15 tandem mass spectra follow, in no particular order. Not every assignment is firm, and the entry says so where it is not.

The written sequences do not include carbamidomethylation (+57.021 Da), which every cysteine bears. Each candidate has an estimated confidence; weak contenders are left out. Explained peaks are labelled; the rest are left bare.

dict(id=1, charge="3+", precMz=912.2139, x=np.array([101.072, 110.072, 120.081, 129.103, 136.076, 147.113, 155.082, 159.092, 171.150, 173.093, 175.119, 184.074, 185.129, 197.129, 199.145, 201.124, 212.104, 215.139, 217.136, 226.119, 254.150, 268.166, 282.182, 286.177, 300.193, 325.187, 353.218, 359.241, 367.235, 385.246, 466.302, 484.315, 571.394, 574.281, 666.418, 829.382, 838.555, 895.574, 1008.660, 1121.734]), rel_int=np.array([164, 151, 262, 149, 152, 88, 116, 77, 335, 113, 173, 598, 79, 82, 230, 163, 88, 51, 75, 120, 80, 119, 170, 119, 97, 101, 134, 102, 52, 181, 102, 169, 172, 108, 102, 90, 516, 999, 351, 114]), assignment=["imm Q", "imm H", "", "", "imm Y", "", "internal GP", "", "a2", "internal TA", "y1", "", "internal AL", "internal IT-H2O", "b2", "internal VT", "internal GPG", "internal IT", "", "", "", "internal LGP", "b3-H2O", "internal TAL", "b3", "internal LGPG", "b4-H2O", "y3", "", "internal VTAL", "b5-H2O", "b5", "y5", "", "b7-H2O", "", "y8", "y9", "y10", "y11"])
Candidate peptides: {"VVTALVTVITHYDAQLLGPGLLVLAR via the M+2 peak": 0.90}

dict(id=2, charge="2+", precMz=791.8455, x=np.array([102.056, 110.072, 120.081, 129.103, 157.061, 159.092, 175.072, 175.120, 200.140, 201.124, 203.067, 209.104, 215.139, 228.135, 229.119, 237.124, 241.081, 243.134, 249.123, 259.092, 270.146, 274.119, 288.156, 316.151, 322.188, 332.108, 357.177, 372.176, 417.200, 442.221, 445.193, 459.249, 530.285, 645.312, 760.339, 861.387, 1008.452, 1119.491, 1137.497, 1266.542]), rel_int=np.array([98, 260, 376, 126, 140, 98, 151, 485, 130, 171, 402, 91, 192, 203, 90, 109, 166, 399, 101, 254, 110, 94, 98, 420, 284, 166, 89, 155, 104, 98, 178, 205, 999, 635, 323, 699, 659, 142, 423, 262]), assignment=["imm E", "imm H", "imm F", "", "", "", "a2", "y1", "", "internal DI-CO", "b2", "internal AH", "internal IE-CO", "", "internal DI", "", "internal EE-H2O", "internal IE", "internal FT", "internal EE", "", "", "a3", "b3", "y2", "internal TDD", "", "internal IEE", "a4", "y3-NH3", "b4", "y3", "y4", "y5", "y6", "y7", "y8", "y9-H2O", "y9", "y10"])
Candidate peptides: {"SDIEEFTDDAHFR via the M+1 peak": 0.99}

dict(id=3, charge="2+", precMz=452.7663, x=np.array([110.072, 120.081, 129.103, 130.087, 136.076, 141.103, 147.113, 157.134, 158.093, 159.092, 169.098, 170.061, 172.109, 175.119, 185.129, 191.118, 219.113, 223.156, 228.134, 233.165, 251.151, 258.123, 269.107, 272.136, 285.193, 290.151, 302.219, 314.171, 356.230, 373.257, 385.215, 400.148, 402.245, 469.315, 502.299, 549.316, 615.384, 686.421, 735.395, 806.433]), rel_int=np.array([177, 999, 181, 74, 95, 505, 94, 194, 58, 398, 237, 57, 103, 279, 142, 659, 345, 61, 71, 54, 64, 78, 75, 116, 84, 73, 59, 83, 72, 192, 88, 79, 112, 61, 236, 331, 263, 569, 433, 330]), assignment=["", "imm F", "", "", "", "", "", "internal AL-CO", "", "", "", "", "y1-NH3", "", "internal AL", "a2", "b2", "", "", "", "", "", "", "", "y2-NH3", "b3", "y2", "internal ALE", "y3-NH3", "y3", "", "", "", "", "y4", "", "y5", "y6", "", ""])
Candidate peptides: {"AFALEALR[+14.0157]": 0.30, "none of these": 0.70}

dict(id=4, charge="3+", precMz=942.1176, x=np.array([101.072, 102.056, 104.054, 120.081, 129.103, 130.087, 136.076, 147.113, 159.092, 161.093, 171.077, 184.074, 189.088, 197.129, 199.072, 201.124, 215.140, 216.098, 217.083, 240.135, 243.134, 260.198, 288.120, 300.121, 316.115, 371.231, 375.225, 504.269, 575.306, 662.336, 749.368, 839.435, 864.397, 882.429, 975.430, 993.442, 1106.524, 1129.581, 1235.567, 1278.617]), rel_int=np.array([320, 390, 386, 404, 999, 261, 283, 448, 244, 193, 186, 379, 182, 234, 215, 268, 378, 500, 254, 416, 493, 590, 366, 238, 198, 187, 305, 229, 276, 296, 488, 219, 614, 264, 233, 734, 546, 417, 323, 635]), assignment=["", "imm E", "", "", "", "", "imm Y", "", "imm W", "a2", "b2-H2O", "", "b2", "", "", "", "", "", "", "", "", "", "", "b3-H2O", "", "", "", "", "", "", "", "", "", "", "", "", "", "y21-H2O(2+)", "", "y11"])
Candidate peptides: {"TSETEVSAELALGEKPWYDVLSGGER via the M+1 peak": 0.55, "none of these": 0.45}

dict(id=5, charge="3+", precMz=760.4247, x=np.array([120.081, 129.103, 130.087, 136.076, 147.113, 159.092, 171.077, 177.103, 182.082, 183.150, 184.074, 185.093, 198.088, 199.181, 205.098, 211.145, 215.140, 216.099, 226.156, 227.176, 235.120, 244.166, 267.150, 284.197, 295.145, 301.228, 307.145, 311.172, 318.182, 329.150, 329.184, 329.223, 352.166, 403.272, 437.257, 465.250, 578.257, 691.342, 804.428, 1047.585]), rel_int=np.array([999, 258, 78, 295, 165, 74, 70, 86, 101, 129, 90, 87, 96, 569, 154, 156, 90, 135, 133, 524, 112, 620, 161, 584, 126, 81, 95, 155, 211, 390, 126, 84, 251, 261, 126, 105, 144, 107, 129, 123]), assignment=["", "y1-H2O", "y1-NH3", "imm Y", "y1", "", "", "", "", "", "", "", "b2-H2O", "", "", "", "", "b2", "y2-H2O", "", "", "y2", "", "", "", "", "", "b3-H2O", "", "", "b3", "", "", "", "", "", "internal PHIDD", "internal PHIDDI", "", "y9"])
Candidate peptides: {"QSLLTTYPLLTPHIDDIIPK via the M+1 peak": 0.90}

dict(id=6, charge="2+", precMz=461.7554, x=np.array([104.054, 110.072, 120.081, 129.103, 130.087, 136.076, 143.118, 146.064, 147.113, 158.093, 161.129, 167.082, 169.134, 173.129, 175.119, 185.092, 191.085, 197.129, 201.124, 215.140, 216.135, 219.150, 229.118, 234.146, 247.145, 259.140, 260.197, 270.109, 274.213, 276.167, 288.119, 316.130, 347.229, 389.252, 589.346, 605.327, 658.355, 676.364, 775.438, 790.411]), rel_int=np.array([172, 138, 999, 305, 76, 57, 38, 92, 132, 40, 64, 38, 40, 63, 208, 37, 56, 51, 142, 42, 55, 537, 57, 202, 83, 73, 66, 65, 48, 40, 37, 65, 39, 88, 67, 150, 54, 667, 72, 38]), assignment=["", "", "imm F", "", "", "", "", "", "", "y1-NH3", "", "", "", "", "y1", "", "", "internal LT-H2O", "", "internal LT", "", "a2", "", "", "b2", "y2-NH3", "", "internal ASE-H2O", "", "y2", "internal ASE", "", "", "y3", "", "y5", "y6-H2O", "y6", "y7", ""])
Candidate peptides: {"FVASELTR": 0.99}

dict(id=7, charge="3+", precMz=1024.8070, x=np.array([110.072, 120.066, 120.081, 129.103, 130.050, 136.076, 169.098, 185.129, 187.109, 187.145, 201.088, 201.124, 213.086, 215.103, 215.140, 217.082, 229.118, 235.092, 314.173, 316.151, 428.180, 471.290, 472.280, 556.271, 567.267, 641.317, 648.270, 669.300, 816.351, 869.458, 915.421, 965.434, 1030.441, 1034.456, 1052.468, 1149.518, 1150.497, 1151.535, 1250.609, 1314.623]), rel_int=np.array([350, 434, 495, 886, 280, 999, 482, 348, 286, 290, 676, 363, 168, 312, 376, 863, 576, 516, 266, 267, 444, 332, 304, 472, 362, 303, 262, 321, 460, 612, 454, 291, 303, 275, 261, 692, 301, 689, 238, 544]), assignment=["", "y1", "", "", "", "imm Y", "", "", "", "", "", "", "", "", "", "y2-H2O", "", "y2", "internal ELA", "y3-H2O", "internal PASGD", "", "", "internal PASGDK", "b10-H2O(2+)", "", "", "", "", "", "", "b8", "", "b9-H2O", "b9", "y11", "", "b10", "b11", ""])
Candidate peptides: {"KEEMGNYISVVELAEETPASGDKMEVDT via the M+1 peak": 0.90}

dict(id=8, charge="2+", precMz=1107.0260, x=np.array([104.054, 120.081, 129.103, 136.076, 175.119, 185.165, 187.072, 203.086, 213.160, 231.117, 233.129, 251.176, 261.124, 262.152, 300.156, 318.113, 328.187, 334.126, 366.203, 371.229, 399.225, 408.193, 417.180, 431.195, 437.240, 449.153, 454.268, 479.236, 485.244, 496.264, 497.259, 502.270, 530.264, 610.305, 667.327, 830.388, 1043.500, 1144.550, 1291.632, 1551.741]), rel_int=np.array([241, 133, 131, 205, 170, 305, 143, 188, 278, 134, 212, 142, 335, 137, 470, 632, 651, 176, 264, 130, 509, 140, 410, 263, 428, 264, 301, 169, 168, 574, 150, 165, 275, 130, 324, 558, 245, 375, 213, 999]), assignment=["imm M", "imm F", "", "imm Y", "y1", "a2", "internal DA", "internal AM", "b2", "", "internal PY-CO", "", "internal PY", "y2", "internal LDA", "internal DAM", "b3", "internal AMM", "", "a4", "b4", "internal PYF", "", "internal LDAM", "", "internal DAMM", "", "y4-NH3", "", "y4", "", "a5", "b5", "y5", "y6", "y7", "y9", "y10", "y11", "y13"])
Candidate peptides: {"VLDAMMPYFTNVYGNPHSR via the M+1 peak": 0.99}

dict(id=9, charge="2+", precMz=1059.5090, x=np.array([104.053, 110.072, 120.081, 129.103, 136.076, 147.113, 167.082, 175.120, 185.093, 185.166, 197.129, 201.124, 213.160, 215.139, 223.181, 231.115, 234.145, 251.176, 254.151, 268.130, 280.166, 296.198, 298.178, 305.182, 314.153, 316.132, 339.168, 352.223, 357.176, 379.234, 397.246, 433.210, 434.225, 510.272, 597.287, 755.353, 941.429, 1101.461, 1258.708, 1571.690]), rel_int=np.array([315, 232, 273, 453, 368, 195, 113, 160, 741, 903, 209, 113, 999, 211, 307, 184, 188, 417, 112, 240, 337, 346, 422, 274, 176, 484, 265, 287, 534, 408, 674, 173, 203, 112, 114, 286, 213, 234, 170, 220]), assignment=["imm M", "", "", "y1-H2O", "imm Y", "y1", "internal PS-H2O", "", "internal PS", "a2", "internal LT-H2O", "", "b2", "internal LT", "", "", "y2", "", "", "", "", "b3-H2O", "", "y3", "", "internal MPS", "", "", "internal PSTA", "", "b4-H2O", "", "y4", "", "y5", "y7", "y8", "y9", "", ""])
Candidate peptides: {"VLTTMPSTAICWSAYEASK via the M+2 peak": 0.99}

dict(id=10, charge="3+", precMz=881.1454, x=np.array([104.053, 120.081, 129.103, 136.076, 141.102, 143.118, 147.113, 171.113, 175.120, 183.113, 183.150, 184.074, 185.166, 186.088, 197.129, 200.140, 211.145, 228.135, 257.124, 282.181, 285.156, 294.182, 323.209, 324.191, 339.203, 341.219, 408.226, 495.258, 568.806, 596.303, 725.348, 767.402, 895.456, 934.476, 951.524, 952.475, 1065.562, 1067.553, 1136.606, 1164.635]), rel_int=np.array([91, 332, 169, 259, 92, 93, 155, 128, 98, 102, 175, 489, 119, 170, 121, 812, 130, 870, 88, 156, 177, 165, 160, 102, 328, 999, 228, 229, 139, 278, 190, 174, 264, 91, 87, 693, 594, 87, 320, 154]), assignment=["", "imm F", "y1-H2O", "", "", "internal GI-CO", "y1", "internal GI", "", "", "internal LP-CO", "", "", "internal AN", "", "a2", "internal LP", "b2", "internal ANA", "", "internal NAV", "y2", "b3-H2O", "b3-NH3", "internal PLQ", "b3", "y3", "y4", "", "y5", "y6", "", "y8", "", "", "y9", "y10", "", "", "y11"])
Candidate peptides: {"NLLPLQSGIGN[+0.9840]IANAVIGGLETSNFK": 0.40, "NLLPLQSGIGNIAN[+0.9840]AVIGGLETSNFK": 0.25, "NLLPLQSGIGNIANAVIGGLETSNFK via the M+1 peak": 0.15, "NLLPLQ[+0.9840]SGIGNIANAVIGGLETSNFK": 0.10}
Either deamidation, or the instrument picked a heavier isotope.

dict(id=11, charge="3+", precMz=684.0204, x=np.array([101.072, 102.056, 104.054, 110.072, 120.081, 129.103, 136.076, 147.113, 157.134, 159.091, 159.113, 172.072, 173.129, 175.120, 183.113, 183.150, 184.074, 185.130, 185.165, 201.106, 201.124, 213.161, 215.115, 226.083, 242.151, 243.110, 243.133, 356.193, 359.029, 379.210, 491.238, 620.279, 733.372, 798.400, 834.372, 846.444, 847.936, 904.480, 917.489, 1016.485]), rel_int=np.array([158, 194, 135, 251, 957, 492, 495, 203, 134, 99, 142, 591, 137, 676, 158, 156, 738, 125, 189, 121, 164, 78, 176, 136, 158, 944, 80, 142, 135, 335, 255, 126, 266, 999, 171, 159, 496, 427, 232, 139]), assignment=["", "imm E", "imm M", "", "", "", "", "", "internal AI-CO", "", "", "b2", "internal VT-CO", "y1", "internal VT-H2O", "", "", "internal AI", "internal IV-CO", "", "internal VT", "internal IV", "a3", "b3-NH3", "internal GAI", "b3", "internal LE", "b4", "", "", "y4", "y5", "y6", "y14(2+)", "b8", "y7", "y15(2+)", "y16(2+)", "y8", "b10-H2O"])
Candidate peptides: {"NGAIVPMEVTVALLENAMR plus a sodium ion in place of a proton (+21.982 Da), site not determined": 0.90}

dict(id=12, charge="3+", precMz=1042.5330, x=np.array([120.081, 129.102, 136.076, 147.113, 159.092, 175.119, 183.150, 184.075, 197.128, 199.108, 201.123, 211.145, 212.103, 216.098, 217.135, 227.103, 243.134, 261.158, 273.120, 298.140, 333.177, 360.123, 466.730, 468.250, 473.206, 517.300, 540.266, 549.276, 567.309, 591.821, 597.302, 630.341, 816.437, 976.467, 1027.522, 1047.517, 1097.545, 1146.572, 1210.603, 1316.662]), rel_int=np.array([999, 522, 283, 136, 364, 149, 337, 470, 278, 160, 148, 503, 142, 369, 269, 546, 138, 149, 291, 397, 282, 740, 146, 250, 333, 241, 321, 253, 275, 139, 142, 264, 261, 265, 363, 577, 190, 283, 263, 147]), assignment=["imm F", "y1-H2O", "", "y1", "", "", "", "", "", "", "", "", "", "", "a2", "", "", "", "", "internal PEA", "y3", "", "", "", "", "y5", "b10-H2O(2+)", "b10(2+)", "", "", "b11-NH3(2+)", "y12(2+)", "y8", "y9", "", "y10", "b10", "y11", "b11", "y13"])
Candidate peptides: {"FPPRQPASESLLTSPEAGLVACALDALADK via the M+1 peak": 0.90}

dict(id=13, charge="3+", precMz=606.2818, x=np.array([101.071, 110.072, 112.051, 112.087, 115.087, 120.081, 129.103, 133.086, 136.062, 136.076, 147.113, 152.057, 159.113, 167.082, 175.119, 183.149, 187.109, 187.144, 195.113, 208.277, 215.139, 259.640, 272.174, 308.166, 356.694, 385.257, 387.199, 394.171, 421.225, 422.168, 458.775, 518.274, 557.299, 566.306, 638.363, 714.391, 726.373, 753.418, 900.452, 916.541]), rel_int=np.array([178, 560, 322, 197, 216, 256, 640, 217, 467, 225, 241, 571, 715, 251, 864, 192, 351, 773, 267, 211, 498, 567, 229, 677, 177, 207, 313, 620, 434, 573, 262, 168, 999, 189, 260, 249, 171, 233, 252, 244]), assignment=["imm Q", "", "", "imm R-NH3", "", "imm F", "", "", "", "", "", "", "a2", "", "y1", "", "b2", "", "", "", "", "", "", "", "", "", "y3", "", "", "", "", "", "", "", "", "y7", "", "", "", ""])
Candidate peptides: {"SVLADS[+79.9663]SSQFGAAKPDR via the M+1 peak": 0.20, "SVLADSSS[+79.9663]QFGAAKPDR via the M+1 peak": 0.15, "SVLADSS[+79.9663]SQFGAAKPDR via the M+1 peak": 0.10, "none of these": 0.55}
Localization is not certain.

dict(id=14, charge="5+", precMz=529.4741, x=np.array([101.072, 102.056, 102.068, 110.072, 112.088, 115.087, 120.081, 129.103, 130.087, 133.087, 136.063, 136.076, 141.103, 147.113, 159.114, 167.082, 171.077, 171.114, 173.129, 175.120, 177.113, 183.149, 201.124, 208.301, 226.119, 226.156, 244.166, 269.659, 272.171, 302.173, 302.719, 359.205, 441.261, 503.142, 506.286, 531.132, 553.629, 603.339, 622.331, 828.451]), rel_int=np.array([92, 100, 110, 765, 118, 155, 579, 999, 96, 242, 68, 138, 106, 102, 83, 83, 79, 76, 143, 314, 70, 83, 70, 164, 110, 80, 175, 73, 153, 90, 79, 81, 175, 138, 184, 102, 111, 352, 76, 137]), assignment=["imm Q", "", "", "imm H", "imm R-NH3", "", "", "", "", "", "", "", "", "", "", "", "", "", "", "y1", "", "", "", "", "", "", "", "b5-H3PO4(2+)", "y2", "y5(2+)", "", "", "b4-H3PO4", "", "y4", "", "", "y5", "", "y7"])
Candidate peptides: {"SRKS[+79.9663]PPSATSIAAIHTQPQPPHPR via the M+2 peak": 0.60, "S[+79.9663]RKSPPSATSIAAIHTQPQPPHPR via the M+2 peak": 0.25, "none of these": 0.15}
Localization is not certain.

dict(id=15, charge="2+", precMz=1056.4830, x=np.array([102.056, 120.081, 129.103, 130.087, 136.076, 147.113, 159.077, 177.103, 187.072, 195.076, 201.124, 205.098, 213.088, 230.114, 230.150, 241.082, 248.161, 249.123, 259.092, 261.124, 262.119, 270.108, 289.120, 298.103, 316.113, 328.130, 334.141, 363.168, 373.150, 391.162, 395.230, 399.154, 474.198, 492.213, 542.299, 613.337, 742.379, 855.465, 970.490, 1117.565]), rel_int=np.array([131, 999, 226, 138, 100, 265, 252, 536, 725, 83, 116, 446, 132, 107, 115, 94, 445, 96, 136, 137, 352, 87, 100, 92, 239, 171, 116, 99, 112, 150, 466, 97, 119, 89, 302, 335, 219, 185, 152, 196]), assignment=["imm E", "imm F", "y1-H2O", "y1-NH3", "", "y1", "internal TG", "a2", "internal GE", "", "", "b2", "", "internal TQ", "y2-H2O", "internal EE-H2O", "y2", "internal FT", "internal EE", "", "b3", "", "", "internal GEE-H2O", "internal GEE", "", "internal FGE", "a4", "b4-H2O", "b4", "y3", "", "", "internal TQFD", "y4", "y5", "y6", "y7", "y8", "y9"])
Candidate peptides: {"GFGEETGSTQFDIEAFFTK via the M+1 peak": 0.95}

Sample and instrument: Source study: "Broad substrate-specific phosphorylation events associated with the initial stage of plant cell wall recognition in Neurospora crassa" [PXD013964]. The sample analysed here came from Neurospora crassa. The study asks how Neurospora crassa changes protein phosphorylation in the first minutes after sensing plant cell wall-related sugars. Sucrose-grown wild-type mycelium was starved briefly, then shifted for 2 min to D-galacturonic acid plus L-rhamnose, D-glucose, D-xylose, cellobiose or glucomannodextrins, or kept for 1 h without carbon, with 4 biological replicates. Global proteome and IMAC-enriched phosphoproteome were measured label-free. Protein cleavage by trypsin. Analysis was carried out on Q Exactive.